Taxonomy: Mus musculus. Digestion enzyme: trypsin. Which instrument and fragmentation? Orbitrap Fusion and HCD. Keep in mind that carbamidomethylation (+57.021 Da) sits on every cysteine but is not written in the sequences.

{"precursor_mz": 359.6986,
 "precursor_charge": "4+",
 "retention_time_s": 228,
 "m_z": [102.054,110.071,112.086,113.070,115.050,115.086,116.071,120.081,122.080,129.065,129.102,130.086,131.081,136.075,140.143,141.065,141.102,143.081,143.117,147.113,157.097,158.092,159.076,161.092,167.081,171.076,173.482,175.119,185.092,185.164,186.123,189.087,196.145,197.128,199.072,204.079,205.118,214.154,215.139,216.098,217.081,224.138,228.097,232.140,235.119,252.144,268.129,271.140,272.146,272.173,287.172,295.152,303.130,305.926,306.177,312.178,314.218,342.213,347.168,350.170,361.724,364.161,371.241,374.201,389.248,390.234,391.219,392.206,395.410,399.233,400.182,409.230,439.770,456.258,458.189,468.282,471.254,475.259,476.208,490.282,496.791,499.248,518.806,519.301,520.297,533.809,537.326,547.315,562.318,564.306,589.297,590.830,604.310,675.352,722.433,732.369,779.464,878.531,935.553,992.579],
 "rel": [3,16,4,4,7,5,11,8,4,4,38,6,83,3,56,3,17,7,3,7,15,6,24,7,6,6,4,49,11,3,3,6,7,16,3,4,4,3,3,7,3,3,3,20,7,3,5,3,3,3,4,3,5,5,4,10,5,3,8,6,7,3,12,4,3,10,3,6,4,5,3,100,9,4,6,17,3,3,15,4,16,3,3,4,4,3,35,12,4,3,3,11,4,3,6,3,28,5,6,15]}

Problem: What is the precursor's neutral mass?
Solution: Take the m/z, subtract 1.00728, multiply what remains by 4, and you get 1434.765 Da.

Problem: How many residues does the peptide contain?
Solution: A total of 13 residues.

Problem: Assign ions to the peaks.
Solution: 110.071 = imm(H) | 112.086 = imm(R-NH3) | 115.050 = internal-GG | 129.102 = internal-GV-CO | 131.081 = a2+ | 141.065 = b2-H2O+ | 157.097 = internal-GV | 158.092 = y1-NH3+ | 159.076 = b2+ | 161.092 = internal-ST-CO | 167.081 = internal-PS-H2O | 171.076 = internal-ST-H2O | 175.119 = y1+ | 185.092 = internal-PS | 189.087 = internal-ST | 205.118 = y3++ | 216.098 = internal-TGG | 235.119 = internal-PH | 295.152 = y2-NH3+ | 303.130 = internal-STGG | 312.178 = y2+ | 314.218 = internal-VK(+114.04)-CO | 342.213 = internal-VK(+114.04) | 371.241 = internal-K(+114.04)K | 390.234 = y5++ | 391.219 = y3-H2O+ | 392.206 = y3-NH3+ | 399.233 = internal-GVK(+114.04) | 400.182 = internal-PSTGG | 409.230 = y3+ | 439.770 = y6++ | 456.258 = internal-GGVK(+114.04) | 468.282 = y7++ | 496.791 = y8++ | 499.248 = internal-PSTGGV | 520.297 = y4-NH3+ | 537.326 = y4+ | 547.315 = y9++ | 590.830 = y10++ | 779.464 = y5+ | 878.531 = y6+ | 935.553 = y7+ | 992.579 = y8+

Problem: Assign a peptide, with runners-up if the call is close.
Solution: SAPSTGGVK(+114.04)KPHR
Estimated confidence: 99%
Lower-ranked matches: none

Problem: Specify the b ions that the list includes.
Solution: b2.

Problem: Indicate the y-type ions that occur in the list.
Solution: y1, y2, y3, y4, y5, y6, y7, y8, y9 and y10.

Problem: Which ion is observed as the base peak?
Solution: Identity of m/z 409.230: y3+ - the last 3 residues (PHR), charge 1+.